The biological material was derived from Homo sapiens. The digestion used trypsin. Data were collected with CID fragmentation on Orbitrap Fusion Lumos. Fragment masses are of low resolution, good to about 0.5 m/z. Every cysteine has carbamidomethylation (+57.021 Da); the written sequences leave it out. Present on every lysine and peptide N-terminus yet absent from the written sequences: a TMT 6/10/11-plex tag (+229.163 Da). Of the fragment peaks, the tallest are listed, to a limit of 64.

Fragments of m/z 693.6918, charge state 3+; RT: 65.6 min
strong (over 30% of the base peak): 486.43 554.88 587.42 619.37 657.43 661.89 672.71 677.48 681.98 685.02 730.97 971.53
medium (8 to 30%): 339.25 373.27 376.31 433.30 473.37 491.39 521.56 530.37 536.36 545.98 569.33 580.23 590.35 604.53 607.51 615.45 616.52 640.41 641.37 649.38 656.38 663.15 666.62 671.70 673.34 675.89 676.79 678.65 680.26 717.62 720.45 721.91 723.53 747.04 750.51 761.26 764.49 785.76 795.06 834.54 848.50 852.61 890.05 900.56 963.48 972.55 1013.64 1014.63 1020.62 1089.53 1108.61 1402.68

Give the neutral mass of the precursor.
2078.054 Da, which is the difference m/z − 1.00728 multiplied by 3.

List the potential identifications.
AQSAPSEAPSCSPFGK
Estimated probability: 0.99

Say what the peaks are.
y8++ 554.88, b8 971.53, y4 677.48, b4 587.42, b8++ 486.43, y8 1108.61, y1 376.31, y5 764.49, y9++ 590.35, b7 900.56, y8-H2O++ 545.98, b11-H2O++ 649.38, b4-H2O or b10-H2O++ 569.33, b15++ 852.61, y4++ 339.25, b8 isotope 972.55, y2 433.30, b12 1402.68, y12++ 747.04, b13++ 750.51, y15++ 890.05, y4 isotope 678.65

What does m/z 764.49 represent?
Identity of m/z 764.49: y5 - the last 5 residues (SPFGK), charge 1+.

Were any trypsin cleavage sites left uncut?
No missed sites.